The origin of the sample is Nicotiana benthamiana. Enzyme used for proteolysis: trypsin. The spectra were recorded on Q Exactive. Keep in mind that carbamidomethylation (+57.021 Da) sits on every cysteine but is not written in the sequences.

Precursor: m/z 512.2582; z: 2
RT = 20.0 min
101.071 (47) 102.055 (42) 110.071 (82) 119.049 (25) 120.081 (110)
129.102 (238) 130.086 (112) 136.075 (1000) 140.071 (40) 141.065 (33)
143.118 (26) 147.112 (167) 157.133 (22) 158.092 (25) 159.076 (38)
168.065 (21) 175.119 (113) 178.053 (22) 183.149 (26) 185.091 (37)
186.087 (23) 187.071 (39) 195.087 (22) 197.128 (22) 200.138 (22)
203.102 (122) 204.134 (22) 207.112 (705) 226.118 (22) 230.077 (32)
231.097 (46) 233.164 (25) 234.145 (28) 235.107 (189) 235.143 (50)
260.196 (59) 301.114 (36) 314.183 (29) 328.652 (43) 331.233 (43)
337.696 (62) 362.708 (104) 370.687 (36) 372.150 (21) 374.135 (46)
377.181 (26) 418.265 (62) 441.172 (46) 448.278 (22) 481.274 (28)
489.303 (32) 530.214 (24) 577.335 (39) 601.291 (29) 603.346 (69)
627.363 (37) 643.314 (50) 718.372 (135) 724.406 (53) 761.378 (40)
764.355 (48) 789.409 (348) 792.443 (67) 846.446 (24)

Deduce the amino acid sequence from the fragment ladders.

Neutral precursor mass: 1022.502 Da, from m/z 512.2582 at charge 2+.

y ladder, read from the C-terminal end, beginning with water plus a proton (19.018):
y1 147.112: +128.094 = K
y2 260.196: +113.084 = L/I
y3 331.233: +71.037 = A
y4 418.265: +87.032 = S
y5 489.303: +71.038 = A
y6 603.346: +114.043 = N
y7 718.372: +115.026 = D
y8 789.409: +71.037 = A
From: last y ion; to: whole peptide (MH+); difference: 234.10 = a gap that fits A + Y, or F + S, or H + P (order open)

That gives <gap 234.10>ADNASALK; these steps do not settle the rest. I and L are not distinguished.

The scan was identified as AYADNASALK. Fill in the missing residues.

234.10 = AY (calculated 234.100)
Total: 1022.503 Da calculated, 1022.502 Da from the precursor.

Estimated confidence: very strong
Peak labels:
| m/z | ion |
|---|---|
| 136.075 | Imm-Y |
| 207.112 | a2 |
| 789.409 | y8 |
| 129.102 | y1-H2O |
| 235.107 | b2 |
| 147.112 | y1 |
| 718.372 | y7 |
| 130.086 | y1-NH3 |
| 603.346 | y6 |
| 418.265 | y4 |
| 260.196 | y2 |
| 331.233 | y3 |
| 187.071 | int. AD |
| 159.076 | int. AS |
| 301.114 | int. ADN |
| 141.065 | int. AS-H2O |
| 489.303 | y5 |
| 230.077 | int. DN |
| 158.092 | int. NA-CO |
| 186.087 | int. NA |
| 372.150 | int. ADNA |